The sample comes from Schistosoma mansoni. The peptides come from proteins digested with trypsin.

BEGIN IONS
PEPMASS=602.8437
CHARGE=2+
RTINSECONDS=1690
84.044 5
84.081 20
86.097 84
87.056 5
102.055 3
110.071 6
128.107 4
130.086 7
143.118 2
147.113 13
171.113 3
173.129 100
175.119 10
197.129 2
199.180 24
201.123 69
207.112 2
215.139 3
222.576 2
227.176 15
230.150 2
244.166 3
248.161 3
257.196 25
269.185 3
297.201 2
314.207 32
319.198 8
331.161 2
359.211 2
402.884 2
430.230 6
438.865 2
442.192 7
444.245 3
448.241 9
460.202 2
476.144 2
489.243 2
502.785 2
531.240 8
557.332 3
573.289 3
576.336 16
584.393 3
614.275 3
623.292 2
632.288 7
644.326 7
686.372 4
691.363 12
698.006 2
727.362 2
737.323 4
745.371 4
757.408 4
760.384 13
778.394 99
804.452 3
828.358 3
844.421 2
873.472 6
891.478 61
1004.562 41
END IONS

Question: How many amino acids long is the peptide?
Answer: A total of 11 residues.

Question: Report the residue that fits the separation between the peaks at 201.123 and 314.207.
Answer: The spacing comes out at 113.084. That corresponds to leucine or isoleucine (L/I), residue mass 113.084.

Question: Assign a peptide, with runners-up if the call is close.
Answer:
- SILISDKEATK (0.99)

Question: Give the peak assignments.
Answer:
y_1	147.113
y_2	248.161
y_3	319.198
y_4	448.241
y_5	576.336
y_6	691.363
y_7	778.394
y_8	891.478
y_9	1004.562
y_9++	502.785
b_2	201.123
b_3	314.207
y_1-NH3	130.086
y_2-H2O	230.150
y_4-H2O	430.230
y_7-H2O	760.384
y_8-H2O	873.472
a_2	173.129
internal IL-CO	199.180
internal IL	227.176
internal SDK	331.161
internal ISDK	444.245
internal SDKE	460.202
Imm-E-H2O	84.044
Imm-K-NH3	84.081
Imm-L/I	86.097
Imm-E	102.055

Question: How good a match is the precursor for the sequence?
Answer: The calculated value is m/z 602.8428, and the resulting error is +1.5 ppm.

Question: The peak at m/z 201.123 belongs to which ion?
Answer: Ion b_2 is the peak at m/z 201.123: the first 2 residues (SI), charge 1+.

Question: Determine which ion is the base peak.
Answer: The ion observed at m/z 173.129 is a_2. It represents the first 2 residues (SI), charge 1+, minus CO.

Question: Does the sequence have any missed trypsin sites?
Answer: 1, C-terminal to K7.